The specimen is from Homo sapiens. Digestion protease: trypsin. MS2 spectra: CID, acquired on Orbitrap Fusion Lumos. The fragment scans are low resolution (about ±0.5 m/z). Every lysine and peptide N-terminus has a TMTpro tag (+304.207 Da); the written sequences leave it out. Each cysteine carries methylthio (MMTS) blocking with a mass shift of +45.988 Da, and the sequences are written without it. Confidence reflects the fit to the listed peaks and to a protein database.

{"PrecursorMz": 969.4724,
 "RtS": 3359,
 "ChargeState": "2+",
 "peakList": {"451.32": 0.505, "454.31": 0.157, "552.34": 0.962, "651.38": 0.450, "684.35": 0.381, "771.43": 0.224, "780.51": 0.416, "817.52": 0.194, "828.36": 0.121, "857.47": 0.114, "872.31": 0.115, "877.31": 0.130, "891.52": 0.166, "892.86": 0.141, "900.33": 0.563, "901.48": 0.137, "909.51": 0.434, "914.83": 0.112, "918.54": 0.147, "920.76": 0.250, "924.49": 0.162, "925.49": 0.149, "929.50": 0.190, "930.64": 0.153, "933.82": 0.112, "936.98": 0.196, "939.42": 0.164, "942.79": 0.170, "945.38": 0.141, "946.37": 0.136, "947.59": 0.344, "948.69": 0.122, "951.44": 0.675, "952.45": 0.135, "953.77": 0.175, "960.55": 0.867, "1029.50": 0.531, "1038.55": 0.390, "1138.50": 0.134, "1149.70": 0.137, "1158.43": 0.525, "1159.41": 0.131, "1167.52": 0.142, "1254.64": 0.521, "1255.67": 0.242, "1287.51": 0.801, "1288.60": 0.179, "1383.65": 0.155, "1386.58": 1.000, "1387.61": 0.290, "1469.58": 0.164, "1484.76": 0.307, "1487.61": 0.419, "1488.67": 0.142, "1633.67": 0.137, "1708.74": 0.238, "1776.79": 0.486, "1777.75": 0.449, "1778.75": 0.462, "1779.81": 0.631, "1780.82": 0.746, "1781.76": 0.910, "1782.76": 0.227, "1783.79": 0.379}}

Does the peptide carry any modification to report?
No modification to report.

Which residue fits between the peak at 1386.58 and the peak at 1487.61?
The spacing comes out at 101.03. That corresponds to threonine (T), residue mass 101.05.

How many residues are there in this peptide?
A total of 11 residues.

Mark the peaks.
451.32: y1 +K, 552.34: y2 +T, 651.38: y3 +V, 780.51: y4 +E, 909.51: y5 +E, 1038.55: y6 +E, 1167.52: y7 +E, 1254.64: y8 +S, 1383.65: y9 +E, 1484.76: y10 +T, 454.31: b1 +C, 684.35: b3 +TE, 771.43: b4 +S, 900.33: b5 +E, 1029.50: b6 +E, 1158.43: b7 +E, 1287.51: b8 +E, 1386.58: b9 +V, 1487.61: b10 +T, 891.52: y5-18, 1469.58: b10-18, 960.55: prec-18^2, 901.48: b5 isotope, 1159.41: b7 isotope, 1255.67: y8 isotope, 1288.60: b8 isotope, 1387.61: b9 isotope, 1488.67: b10 isotope

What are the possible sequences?
CTESEEEEVTK 0.99

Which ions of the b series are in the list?
b1, b3, b4, b5, b6, b7, b8, b9 and b10.

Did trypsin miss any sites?
It has none.